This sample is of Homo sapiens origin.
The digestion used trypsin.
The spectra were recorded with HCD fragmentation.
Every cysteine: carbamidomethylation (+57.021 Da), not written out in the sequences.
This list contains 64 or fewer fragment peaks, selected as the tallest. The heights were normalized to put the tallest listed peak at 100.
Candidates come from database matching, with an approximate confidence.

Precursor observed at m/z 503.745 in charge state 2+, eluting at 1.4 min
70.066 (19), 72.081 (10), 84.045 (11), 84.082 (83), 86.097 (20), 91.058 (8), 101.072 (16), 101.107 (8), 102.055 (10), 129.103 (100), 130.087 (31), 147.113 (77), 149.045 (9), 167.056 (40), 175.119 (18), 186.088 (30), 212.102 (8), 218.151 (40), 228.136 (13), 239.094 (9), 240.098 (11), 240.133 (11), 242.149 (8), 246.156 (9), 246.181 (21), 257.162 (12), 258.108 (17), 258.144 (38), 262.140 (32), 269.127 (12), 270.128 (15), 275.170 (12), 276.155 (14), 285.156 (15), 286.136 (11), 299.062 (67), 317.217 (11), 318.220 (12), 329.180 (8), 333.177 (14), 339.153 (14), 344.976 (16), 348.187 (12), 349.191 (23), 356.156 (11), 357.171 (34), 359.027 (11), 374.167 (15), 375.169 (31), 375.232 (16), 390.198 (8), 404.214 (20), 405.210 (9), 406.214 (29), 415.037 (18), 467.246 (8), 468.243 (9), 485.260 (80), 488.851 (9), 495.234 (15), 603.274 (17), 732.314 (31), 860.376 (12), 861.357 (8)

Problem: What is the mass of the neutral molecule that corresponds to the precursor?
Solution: Neutral mass: 1005.475 Da; formula: (m/z − 1.00728) × 2.

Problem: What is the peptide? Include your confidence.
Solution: TRESEEQK (0.99)

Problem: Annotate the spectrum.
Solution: 84.05 Imm-E-H2O, 84.08 Imm-K-NH3, 101.07 Imm-Q, 101.11 Imm-K, 102.06 Imm-E, 129.10 y1-H2O, 130.09 y1-NH3, 147.11 y1, 257.16 y2-H2O, 258.14 y2-NH3, 275.17 y2, 375.17 y6++, 404.21 y3, 495.23 precursor-NH3++, 603.27 b5, 732.31 b6, 860.38 b7

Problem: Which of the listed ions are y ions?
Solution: y1, y2, y3 and y6.

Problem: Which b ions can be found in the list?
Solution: b5, b6 and b7.

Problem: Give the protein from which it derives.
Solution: Glutamate dehydrogenase 1, mitochondrial (GLUD1, P00367), residues 91 to 98.